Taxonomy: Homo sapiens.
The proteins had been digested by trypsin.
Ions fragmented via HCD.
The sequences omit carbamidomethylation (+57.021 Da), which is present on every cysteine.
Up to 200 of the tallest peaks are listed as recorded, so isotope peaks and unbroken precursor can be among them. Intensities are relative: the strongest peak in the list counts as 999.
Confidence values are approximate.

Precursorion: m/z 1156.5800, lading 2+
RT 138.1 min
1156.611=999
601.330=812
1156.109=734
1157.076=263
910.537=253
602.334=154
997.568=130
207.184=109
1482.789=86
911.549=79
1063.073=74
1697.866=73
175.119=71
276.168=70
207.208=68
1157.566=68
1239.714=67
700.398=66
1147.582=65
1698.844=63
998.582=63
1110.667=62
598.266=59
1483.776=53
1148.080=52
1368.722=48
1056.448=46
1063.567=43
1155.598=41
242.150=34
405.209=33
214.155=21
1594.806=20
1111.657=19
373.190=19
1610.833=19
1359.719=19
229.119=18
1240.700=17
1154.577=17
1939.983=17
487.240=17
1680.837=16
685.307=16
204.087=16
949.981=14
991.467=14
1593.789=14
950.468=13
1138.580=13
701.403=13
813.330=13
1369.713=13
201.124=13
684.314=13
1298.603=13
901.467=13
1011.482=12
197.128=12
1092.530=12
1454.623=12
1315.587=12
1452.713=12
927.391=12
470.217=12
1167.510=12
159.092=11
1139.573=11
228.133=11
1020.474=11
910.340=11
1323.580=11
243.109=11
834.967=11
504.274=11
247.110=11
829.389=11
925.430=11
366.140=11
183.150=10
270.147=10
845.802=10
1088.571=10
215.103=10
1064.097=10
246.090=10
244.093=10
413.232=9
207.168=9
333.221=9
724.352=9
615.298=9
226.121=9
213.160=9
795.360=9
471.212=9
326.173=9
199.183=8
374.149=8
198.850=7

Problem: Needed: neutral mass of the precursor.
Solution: 2311.145 Da = 2 × (m/z − 1.00728).

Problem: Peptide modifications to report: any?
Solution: None to report.

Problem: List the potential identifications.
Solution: QLMNQSQNEELSPLVPVETR [very strong]

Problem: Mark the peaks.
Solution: 175.119 -> y1; 276.168 -> y2; 405.209 -> y3; 504.274 -> y4; 601.330 -> y5; 700.398 -> y6; 910.537 -> y8; 997.568 -> y9; 1110.667 -> y10; 1239.714 -> y11; 1368.722 -> y12; 1482.789 -> y13; 1610.833 -> y14; 1697.866 -> y15; 1939.983 -> y17; 1092.530 -> y19^2; 242.150 -> b2; 373.190 -> b3; 487.240 -> b4; 615.298 -> b5; 1315.587 -> b11; 1593.789 -> y14-NH3; 1680.837 -> y15-NH3; 598.266 -> b5-NH3; 684.314 -> b6-H2O; 685.307 -> b6-NH3; 927.391 -> b8-NH3; 1056.448 -> b9-NH3; 214.155 -> a2; 1147.582 -> prec-H2O^2; 197.128 -> int(VP); 201.124 -> int(LS); 213.160 -> int(LV); 229.119 -> int(VE); 243.109 -> int(NQ); 244.093 -> int(NE); 246.090 -> int(MN); 326.173 -> int(PVE); 374.149 -> int(MNQ); 602.334 -> y5 iso1; 701.403 -> y6 iso1; 1148.080 -> prec-H2O^2 iso1; 1594.806 -> y14-NH3 iso1

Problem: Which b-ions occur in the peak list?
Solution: b2, b3, b4, b5 and b11.

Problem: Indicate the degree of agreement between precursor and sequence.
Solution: Calc. m/z 1156.5812, error -1.0 ppm.

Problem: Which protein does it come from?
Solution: Centrosomal protein of 97 kDa (CEP97, Q8IW35), residues 303 to 322.